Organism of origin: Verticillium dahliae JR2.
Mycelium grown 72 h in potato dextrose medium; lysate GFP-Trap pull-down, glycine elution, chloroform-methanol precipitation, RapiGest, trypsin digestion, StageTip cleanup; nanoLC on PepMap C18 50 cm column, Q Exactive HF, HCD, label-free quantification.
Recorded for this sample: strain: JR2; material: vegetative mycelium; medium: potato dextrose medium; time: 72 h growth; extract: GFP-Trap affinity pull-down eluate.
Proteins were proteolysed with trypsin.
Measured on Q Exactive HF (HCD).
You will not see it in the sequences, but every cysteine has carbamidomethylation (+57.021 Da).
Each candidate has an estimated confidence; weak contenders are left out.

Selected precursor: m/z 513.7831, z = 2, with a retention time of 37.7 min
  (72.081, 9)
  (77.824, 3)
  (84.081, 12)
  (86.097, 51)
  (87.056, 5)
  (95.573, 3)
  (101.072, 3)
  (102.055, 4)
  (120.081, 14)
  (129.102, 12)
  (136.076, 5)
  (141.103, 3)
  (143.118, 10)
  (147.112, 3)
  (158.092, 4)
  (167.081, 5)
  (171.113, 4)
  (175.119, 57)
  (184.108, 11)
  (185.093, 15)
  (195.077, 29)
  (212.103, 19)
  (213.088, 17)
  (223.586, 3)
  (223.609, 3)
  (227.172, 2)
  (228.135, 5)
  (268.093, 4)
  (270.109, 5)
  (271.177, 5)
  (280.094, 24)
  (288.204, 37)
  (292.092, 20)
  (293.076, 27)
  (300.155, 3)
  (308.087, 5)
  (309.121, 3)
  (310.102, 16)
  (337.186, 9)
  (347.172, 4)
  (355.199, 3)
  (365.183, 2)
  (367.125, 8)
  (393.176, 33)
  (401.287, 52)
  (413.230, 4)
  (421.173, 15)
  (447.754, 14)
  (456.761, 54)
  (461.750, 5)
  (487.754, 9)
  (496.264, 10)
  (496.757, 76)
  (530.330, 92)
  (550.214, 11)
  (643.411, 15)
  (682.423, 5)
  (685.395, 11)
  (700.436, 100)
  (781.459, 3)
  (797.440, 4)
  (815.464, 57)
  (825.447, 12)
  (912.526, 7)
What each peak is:
| m/z | ion |
|---|---|
| 175.119 | y1+ |
| 288.204 | y2+ |
| 401.287 | y3+ |
| 530.330 | y4+ |
| 643.411 | y5+ |
| 700.436 | y6+ |
| 815.464 | y7+ |
| 456.761 | y8++ |
| 212.103 | b2+ |
| 158.092 | y1-NH3+ |
| 271.177 | y2-NH3+ |
| 682.423 | y6-H2O+ |
| 447.754 | y8-H2O++ |
| 195.077 | b2-NH3+ |
| 309.121 | b3-H2O+ |
| 310.102 | b3-NH3+ |
| 367.125 | b4-NH3+ |
| 87.056 | a1+ |
| 184.108 | a2+ |
| 143.118 | internal GL-CO |
| 171.113 | internal GL |
| 185.093 | internal PD-CO |
| 213.088 | internal PD |
| 270.109 | internal PDG |
| 300.155 | internal GLE |
| 86.097 | imm(L/I) |
| 102.055 | imm(E) |
Candidate sequences:
#1 NPDGLELLR 0.99
Chemical formula: C44H75N13O15
Theoretical neutral mass: 1025.5506 Da
Intensity explained: 64%
Bond coverage: 8 of 8
Measured neutral mass: 1025.552 Da